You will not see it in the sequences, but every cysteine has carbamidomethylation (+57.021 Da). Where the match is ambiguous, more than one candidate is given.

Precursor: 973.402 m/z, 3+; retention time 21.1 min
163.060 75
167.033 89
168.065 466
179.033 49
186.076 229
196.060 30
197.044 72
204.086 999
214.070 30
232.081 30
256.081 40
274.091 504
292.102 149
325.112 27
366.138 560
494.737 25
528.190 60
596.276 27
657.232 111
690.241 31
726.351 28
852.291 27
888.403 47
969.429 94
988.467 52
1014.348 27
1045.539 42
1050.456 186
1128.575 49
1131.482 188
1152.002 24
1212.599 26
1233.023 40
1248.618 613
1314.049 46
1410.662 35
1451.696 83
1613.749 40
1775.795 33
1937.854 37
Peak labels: no assignments
Match: unidentified

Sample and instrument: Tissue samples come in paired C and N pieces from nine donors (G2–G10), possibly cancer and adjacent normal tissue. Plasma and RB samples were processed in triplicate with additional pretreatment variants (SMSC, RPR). Proteins digested either in solution (ISD) or by protein aggregation capture (PAC); optional plasma pretreatments coded SMSC and RPR; LC-MS/MS proteomics. Protease used: trypsin. Fragmentation method: HCD.